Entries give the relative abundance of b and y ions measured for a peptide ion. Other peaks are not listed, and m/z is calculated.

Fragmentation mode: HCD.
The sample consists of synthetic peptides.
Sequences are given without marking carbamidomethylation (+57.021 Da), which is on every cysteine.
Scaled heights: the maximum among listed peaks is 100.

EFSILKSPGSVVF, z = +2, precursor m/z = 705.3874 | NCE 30
- 166.086|68% y1
- 265.155|100% y2
- 277.118|34% b2
- 364.150|27% b3
- 477.234|13% b4
- 523.779|13% b10^2
- 573.314|22% b11^2
- 590.318|16% b5
- 605.329|29% y6
- 692.361|13% y7
- 718.413|8% b6
- 805.445|25% b7
- 820.456|34% y8
- 933.540|32% y9
- 959.520|5% b9
- 1046.552|54% b10
- 1133.656|22% y11
- 1145.620|96% b11
- 1244.688|9% b12

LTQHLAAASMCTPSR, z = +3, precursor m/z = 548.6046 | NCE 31
- 175.119|11% y1
- 180.106|7% y3^2
- 215.139|3% b2
- 230.629|4% y4^2
- 262.151|3% y2
- 310.645|7% y5^2
- 332.692|2% b6^2
- 359.204|70% y3
- 368.211|4% b7^2
- 376.165|1% y6^2
- 403.730|2% b8^2
- 447.246|6% b9^2
- 460.251|69% y4
- 480.257|10% b4
- 593.341|14% b5
- 620.282|100% y5
- 664.378|19% b6
- 735.415|23% b7
- 751.323|18% y6
- 806.452|24% b8
- 838.355|17% y7
- 893.484|25% b9
- 909.392|4% y8
- 980.429|3% y9
- 1024.524|4% b10
- 1051.466|3% y10

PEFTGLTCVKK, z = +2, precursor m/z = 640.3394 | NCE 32
- 147.113|11% y1
- 227.103|100% b2
- 275.208|15% y2
- 374.171|22% b3
- 374.276|5% y3
- 453.758|4% y8^2
- 475.219|6% b4
- 527.292|12% y9^2
- 532.240|2% b5
- 534.307|8% y4
- 591.813|6% y10^2
- 635.354|21% y5
- 645.324|3% b6
- 748.439|7% y6
- 805.460|47% y7
- 906.508|53% y8
- 1005.471|3% b9
- 1053.576|91% y9
- 1133.566|2% b10
- 1182.619|32% y10

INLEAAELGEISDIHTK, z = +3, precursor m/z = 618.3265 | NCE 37
- 147.113|20% y1
- 228.134|100% b2
- 248.160|20% y2
- 341.218|11% b3
- 385.219|67% y3
- 498.303|35% y4
- 500.259|4% y9^2
- 541.298|6% b5
- 612.335|8% b6
- 613.330|19% y5
- 700.362|70% y6
- 741.378|7% b7
- 813.446|42% y7
- 942.489|11% y8
- 999.511|65% y9
- 1112.595|23% y10
- 1241.637|8% y11
- 1312.674|6% y12
- 1383.711|7% y13

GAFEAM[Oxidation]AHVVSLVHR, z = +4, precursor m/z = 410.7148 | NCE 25
- 129.066|26% b2
- 156.593|2% y2^2
- 175.119|16% y1
- 206.127|9% y3^2
- 276.134|7% b3
- 306.185|8% y5^2
- 312.178|33% y2
- 355.719|2% y6^2
- 388.882|3% y10^3
- 411.246|77% y3
- 412.561|41% y11^3
- 473.783|16% y8^2
- 504.598|14% y13^3
- 509.301|17% y9^2
- 524.330|13% y4
- 582.819|19% y10^2
- 611.362|49% y5
- 618.338|100% y11^2
- 682.859|40% y12^2
- 710.431|31% y6
- 809.499|11% y7
- 946.558|3% y8

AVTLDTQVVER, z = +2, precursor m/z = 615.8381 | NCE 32
- 171.113|45% b2
- 175.119|12% y1
- 272.160|32% b3
- 304.162|10% y2
- 366.206|1% y6^2
- 385.245|1% b4
- 403.230|17% y3
- 480.261|1% y8^2
- 500.271|1% b5
- 502.298|17% y4
- 530.785|2% y9^2
- 630.357|15% y5
- 731.405|45% y6
- 846.432|100% y7
- 959.516|34% y8
- 1060.563|57% y9

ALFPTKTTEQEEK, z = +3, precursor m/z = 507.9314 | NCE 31
- 147.113|8% y1
- 185.128|33% b2
- 276.155|9% y2
- 332.197|3% b3
- 405.198|2% y3
- 496.748|10% y8^2
- 533.257|4% y4
- 547.272|14% y9^2
- 595.799|100% y10^2
- 662.299|4% y5
- 669.333|56% y11^2
- 725.875|1% y12^2
- 763.347|8% y6
- 864.395|18% y7
- 992.490|9% y8
- 1093.537|9% y9

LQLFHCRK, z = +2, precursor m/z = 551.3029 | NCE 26
- 147.113|3% y1
- 242.150|100% b2
- 300.655|5% y4^2
- 303.214|5% y2
- 355.234|30% b3
- 374.190|6% y5^2
- 430.732|56% y6^2
- 463.245|22% y3
- 478.250|12% b7^2
- 494.761|36% y7^2
- 502.302|4% b4
- 600.303|49% y4
- 639.361|8% b5
- 747.372|60% y5
- 799.392|2% b6
- 860.456|90% y6
- 955.493|2% b7
- 988.515|3% y7

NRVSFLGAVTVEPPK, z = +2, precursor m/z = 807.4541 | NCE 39
- 147.113|31% y1
- 244.166|100% y2
- 271.151|6% b2
- 341.218|93% y3
- 387.716|5% b7^2
- 523.293|4% b10^2
- 604.320|6% b5
- 717.404|10% b6
- 774.426|17% b7
- 845.463|24% b8
- 944.531|12% b9
- 1045.579|14% b10
- 1144.647|6% b11
- 1273.690|24% b12

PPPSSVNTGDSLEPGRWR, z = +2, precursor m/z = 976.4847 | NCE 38
- 175.119|20% y1
- 195.113|17% b2
- 361.198|14% y2
- 379.198|2% b4
- 466.230|2% b5
- 517.299|2% y3
- 637.318|8% y11^2
- 671.374|58% y5
- 679.341|3% b7
- 879.432|38% y16^2
- 913.500|3% y7
- 927.958|100% y17^2
- 952.437|23% b10
- 1000.532|51% y8
- 1172.581|3% y10
- 1281.596|7% b13

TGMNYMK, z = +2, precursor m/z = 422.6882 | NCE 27
- 147.113|22% y1
- 159.076|27% b2
- 278.153|17% y2
- 343.654|4% y5^2
- 441.217|16% y3
- 555.260|42% y4
- 567.223|2% b5
- 686.300|59% y5
- 743.321|100% y6